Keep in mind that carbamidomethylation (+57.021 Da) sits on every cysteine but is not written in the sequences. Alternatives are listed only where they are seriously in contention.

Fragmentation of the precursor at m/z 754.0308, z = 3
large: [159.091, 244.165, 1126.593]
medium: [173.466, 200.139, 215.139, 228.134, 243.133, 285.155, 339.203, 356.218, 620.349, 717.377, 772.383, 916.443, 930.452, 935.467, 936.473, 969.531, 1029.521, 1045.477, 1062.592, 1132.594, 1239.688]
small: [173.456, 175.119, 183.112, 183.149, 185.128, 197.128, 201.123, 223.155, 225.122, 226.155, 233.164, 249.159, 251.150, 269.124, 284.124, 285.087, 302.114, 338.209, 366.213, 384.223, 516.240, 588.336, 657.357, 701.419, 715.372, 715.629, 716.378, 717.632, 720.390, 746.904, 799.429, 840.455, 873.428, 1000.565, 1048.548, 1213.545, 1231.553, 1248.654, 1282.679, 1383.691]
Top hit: EILYGPEGGLWDGTDENGIPK (very strong)
Elemental formula: C101H150N24O35
Theoretical neutral mass: 2259.0695 Da
Precursor error: +0.5 ppm
Bond coverage: 10 of 20
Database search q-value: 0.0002
Measured neutral mass: 2259.071 Da
Order not fixed by the main ion series: E1-I2, Y4-G9, E16-I19, P20-K21
Fragment annotation: imm(W) = 159.091, a_2 = 215.139, b_2-18 = 225.122, y_2-18 = 226.155, GGL internal = 228.134, b_2 = 243.133, y_2 = 244.165, GPE internal = 284.124, NGI internal = 285.155, b_3-18 = 338.209, b_3 = 356.218, y_6 = 657.357, y_7 = 772.383, y_8 = 873.428, b_9 = 916.443, y_9 = 930.452, b_10 = 1029.521, y_10 = 1045.477, y_11-18 = 1213.545, y_11 = 1231.553

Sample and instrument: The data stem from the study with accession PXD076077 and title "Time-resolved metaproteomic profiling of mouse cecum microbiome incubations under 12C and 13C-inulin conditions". Protease for the digest: trypsin. These are HCD spectra acquired on Orbitrap Fusion.